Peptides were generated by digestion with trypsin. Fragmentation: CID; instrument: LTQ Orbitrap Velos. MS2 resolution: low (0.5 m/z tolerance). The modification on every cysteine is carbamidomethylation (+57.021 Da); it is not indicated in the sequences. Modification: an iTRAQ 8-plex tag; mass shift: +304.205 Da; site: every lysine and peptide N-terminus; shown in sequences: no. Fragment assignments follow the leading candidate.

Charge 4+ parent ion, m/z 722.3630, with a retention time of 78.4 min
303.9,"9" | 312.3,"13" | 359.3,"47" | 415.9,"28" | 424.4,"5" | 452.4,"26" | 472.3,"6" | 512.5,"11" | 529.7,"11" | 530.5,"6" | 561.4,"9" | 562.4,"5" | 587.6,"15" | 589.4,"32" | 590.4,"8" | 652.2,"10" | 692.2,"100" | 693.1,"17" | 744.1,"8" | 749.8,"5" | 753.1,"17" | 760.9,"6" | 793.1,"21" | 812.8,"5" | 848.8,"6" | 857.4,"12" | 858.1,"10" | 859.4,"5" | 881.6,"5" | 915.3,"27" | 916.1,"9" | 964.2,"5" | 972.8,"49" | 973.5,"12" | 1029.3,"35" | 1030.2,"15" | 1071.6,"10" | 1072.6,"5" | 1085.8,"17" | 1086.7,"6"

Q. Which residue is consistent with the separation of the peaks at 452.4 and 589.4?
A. Difference 137.0, in line with histidine (H) (residue mass 137.1).

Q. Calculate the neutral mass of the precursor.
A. Using (m/z − 1.00728) × 4, the mass is 2885.423 Da.

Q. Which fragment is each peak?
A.
312.3  y2
359.3  b3²⁺
415.9  b4²⁺
452.4  b1
472.3  b5²⁺
512.5  y4 or y8²⁺
561.4  a2
587.6  b7²⁺
589.4  b2
590.4  b2 isotope
652.2  b8²⁺
692.2  y11²⁺
753.1  b10²⁺
857.4  y14²⁺
859.4  b19³⁺
915.3  y15²⁺
972.8  y16²⁺
1029.3  y17²⁺
1085.8  y18²⁺

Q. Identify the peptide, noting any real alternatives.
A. FHQLLDDESDPFDILREAEHR [0.99]

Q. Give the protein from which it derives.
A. Intracellular hyaluronan-binding protein 4 (Habp4, A1L1K8, Rattus norvegicus), residues 28 to 48.

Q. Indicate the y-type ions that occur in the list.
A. y2, y11, y14, y15, y16, y17 and y18.

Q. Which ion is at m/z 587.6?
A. m/z 587.6 is assigned as b7²⁺, that is, the first 7 residues (FHQLLDD), charge 2+.

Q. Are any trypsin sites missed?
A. Yes: after R16 (1 in all).